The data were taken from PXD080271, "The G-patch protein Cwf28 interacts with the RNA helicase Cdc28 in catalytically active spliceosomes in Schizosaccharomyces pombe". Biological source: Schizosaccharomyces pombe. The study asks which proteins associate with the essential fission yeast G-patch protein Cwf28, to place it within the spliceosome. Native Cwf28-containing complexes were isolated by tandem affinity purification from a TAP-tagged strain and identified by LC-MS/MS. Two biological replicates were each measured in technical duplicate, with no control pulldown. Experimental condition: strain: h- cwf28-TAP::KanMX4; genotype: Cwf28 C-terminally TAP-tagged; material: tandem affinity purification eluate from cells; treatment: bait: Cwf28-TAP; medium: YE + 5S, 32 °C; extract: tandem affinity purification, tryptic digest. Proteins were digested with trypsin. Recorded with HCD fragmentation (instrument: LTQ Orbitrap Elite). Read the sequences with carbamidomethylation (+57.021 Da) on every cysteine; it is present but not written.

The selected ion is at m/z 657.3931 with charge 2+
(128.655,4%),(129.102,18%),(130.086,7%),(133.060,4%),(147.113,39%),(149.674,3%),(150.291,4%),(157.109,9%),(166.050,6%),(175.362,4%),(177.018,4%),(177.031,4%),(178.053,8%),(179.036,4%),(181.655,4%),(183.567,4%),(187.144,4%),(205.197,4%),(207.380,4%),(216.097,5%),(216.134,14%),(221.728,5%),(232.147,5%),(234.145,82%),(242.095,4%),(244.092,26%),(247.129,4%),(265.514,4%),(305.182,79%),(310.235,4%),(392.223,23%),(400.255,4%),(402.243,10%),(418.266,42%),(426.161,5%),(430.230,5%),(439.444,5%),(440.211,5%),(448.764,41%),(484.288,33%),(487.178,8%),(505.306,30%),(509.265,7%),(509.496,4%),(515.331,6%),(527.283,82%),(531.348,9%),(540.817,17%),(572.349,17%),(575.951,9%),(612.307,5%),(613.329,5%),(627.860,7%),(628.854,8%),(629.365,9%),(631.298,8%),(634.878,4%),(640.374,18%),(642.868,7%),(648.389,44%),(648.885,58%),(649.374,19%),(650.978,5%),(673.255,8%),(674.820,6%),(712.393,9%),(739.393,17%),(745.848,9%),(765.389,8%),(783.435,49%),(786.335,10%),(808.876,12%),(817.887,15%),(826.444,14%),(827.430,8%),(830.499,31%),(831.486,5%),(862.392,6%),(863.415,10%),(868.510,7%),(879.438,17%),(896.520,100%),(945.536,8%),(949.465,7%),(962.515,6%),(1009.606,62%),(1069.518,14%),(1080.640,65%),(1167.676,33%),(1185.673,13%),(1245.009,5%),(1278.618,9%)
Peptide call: RIVDEVAIIASK, 0.99
Modified residues: none | Theoretical neutral mass: 1312.7715 Da | Precursor error: +0.1 ppm | Share of listed intensity explained: 59% | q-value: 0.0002 | Order not fixed by the main ion series: R1-D4
Peak labels:
ion	m/z
y1-H2O	129.102
y1-NH3	130.086
y1	147.113
y2-H2O	216.134
y2	234.145
y3	305.182
b7 2+	392.223
y4-H2O	400.255
y4	418.266
b8 2+	448.764
b4	484.288
b9 2+	505.306
y5	531.348
b5	613.329
prec-H2O 2+	648.389
prec-NH3 2+	648.885
b6	712.393
b7	783.435
y8	830.499
b8	896.520
b9	1009.606
b10	1080.640
b11	1167.676